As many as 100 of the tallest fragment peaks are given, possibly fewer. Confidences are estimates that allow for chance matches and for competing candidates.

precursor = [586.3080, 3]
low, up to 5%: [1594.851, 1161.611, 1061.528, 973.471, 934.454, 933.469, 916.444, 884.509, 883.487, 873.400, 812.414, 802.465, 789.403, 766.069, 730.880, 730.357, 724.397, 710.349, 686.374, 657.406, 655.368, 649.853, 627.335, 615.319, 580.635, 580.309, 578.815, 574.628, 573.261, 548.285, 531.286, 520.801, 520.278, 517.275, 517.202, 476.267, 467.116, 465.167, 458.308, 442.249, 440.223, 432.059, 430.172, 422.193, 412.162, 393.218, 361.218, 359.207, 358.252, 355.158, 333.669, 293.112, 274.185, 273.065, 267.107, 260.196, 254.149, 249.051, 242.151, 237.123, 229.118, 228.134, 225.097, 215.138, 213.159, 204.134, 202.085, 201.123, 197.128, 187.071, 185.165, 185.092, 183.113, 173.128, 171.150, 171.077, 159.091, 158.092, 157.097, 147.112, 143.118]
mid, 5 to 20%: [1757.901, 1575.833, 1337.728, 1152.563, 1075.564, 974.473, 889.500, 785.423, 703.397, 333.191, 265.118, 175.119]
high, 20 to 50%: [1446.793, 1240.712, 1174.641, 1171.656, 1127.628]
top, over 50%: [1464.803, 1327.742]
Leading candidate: YEHSISVRPQQLSGR 0.99
Error: +0.3 ppm
Backbone bonds with an ion: 7 of 14
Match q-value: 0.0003
Protein match: Inter-alpha-trypsin inhibitor heavy chain H5 (ITIH5, Q86UX2)
Location: 170-184
Observed mass: 1755.902 Da
Ions assigned:
  158.09 y1-17
  173.13 internal-SI-28
  175.12 y1
  183.11 internal-SI-18
  201.12 internal-SI
  225.10 internal-HS
  242.15 internal-QL
  265.12 a2
  267.11 internal-EH
  293.11 b2
  393.22 y7(2+)
  412.16 b3-18
  430.17 b3
  517.20 b4
  520.80 y9(2+)
  580.31 prec-18(3+)
  580.64 prec-17(3+)
  655.37 y12-18(2+)
  724.40 y13-17(2+)
  785.42 y7
  1127.63 y10
  1240.71 y11
  1327.74 y12
  1446.79 y13-18
  1464.80 y13
  1575.83 y14-18

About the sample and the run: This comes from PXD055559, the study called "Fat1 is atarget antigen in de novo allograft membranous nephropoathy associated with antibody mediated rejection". The sample was prepared from Homo sapiens. Sample conditions: material: kidney allograft glomeruli (laser-microdissected, FFPE). The enzyme used for digestion was trypsin. The mass spectrometer was Q Exactive.